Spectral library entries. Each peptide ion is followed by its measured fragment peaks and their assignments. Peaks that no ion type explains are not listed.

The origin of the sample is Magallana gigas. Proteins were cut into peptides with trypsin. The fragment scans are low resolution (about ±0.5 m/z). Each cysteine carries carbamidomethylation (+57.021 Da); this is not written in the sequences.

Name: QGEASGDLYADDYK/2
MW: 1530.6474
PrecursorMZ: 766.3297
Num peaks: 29
298.20 2 b3-NH3+
310.29 6 y2+
369.26 2 b4-NH3+
425.29 2 y3+
456.24 2 b5-NH3+
540.24 5 y4+
609.41 2 y11++
611.32 14 y5+
612.30 2 y5+ isotope
628.30 6 b7-NH3+
645.24 2 b7+
741.36 6 b8-NH3+
742.30 2 b8-NH3+ isotope
757.54 100 p-H2O++
774.41 9 y6+
775.34 3 y6+ isotope
887.42 7 y7+
888.45 2 y7+ isotope
904.49 5 b9-NH3+
1002.43 4 y8+
1003.46 2 y8+ isotope
1059.49 14 y9+
1060.59 9 y9+ isotope
1146.49 10 y10+
1147.54 5 y10+ isotope
1204.47 3 b12-H2O+
1217.57 5 y11+
1218.57 3 y11+ isotope
1222.60 3 b12+
Certainty: 0.99

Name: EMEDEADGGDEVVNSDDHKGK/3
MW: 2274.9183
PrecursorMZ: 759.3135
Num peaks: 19
372.28 5 b3-H2O+
487.14 14 b4-H2O+
614.60 5 y11++
616.18 14 b5-H2O+
672.86 13 y19+++
687.17 9 b6-H2O+
699.48 5 y6+
700.51 11 y13++
728.96 54 y14++
777.28 7 y15-H2O++
786.54 59 y15++ or y7+
813.04 16 y16-H2O++
822.04 100 y16++
877.48 12 b8+ or y17-H2O++
886.57 30 y17++
934.96 7 y18-H2O++
944.08 40 y18++
999.65 10 y9+ or y19-H2O++
1008.57 25 y19++
Certainty: 0.99

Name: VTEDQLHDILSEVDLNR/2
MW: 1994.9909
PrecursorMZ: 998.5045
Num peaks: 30
402.31 23 y3+
517.26 20 y4+
616.38 17 y5+
686.31 10 b6+
745.46 18 y6+
795.46 14 a7+
823.41 31 b7+
832.41 72 y7+
833.57 35 y7+ isotope
938.39 45 b8+
939.53 18 b8+ isotope
945.49 82 y8+
946.47 24 y8+ isotope
989.76 35 p-H2O++
1051.46 42 b9+
1052.54 17 b9+ isotope
1058.54 47 y9+
1059.48 19 y9+ isotope
1164.54 44 b10+
1165.63 17 b10+ isotope
1173.59 67 y10+
1174.61 38 y10+ isotope
1310.66 100 y11+
1311.62 51 y11+ isotope
1380.67 11 b12+
1423.74 20 y12+
1424.74 17 y12+ isotope
1479.73 13 b13+
1594.78 19 b14+
1595.77 12 b14+ isotope
Certainty: 0.99